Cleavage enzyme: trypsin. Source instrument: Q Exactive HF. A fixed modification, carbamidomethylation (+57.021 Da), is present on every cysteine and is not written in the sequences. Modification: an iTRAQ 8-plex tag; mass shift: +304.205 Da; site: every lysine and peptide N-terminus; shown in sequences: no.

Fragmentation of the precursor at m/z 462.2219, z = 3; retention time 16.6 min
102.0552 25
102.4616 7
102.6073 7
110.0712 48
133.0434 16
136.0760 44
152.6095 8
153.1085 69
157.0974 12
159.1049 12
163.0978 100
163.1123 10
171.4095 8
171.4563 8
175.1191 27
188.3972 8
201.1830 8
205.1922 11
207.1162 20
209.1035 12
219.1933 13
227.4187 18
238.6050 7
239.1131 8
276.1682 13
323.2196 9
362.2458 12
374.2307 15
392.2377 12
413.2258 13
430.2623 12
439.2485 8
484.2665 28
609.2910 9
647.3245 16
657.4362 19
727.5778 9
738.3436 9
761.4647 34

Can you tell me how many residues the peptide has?
Residues: 9.

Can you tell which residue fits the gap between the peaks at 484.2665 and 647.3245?
The gap comes to 163.0580. The residue that fits is tyrosine (Y), residue mass 163.0633.

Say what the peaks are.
[(175.1191, "y1"), (276.1682, "y2"), (413.2258, "y3"), (207.1162, "y3++"), (484.2665, "y4"), (647.3245, "y5"), (392.2377, "b1"), (609.2910, "b3"), (738.3436, "b4"), (102.0552, "immonium E"), (110.0712, "immonium H"), (133.0434, "immonium C(cam)"), (136.0760, "immonium Y")]

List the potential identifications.
SCGEYAHTR [99%]

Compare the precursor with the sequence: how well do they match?
The calculated m/z is 462.2242, so the error is -5.0 ppm.